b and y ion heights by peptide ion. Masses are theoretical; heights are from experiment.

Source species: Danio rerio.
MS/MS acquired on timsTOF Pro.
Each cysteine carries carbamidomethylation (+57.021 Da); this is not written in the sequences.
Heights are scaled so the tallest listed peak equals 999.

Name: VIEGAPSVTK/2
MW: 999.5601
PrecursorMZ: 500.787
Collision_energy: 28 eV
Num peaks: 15
213.160 105 b2
248.160 86 y2
342.202 161 b3
347.229 225 y3
399.224 184 b4
434.261 154 y4
470.261 180 b5
531.314 518 y5
567.314 120 b6
602.351 38 y6
654.346 83 b7
659.372 800 y7
753.414 75 b8
788.415 999 y8
901.499 105 y9

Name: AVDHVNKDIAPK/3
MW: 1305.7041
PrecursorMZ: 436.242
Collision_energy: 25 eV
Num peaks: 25
244.166 999 y2
286.140 53 b3
315.203 818 y3
336.208 349 y6^2
382.706 330 b7^2
393.229 215 y7^2
423.199 598 b4
428.287 698 y4
440.220 421 b8^2
442.764 440 y8^2
496.762 535 b9^2
511.293 301 y9^2
522.267 330 b5
532.280 110 b10^2
543.314 674 y5
568.807 612 y10^2
618.341 378 y11^2
636.310 593 b6
671.409 191 y6
764.405 53 b7
785.452 320 y7
879.432 301 b8
884.520 110 y8
992.516 177 b9
1063.553 43 b10

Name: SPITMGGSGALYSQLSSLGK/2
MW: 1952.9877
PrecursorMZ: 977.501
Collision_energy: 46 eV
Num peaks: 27
298.176 454 b3
317.218 236 y3
399.224 999 b4
404.250 726 y4
491.282 981 y5
530.264 890 b5
587.286 518 b6
604.366 536 y6
644.307 463 b7
731.339 545 b8
732.425 599 y7
788.361 481 b9
819.457 590 y8
859.398 690 b10
972.482 463 b11
982.520 400 y9
1095.604 427 y10
1135.545 254 b12
1166.642 100 y11
1223.663 218 y12
1310.695 182 y13
1350.636 400 b14
1367.717 336 y14
1424.738 236 y15
1550.752 100 b16
1555.778 100 y16
1637.784 82 b17

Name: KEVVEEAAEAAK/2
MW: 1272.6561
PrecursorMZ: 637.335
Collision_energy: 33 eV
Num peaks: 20
218.150 355 y2
258.145 536 b2
289.187 521 y3
357.213 615 b3
418.230 340 y4
456.282 615 b4
489.267 319 y5
560.304 565 y6
585.324 398 b5
689.346 963 y7
714.367 253 b6
785.404 246 b7
818.389 999 y8
856.441 275 b8
917.457 384 y9
985.484 145 b9
1016.526 528 y10
1056.521 456 b10
1127.558 138 b11
1145.568 145 y11

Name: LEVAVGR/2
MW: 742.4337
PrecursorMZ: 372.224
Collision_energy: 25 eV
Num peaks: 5
243.134 39 b2
331.209 129 y3
402.246 487 y4
501.314 999 y5
630.357 749 y6

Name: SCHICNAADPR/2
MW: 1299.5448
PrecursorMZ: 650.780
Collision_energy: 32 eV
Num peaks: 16
248.070 213 b2
272.172 999 y2
385.129 395 b3
387.199 174 y3
458.236 36 y4
498.213 241 b4
529.273 209 y5
643.316 178 y6
658.244 158 b5
772.286 43 b6
803.346 300 y7
843.324 221 b7
914.361 115 b8
916.431 146 y8
1029.388 367 b9
1053.489 182 y9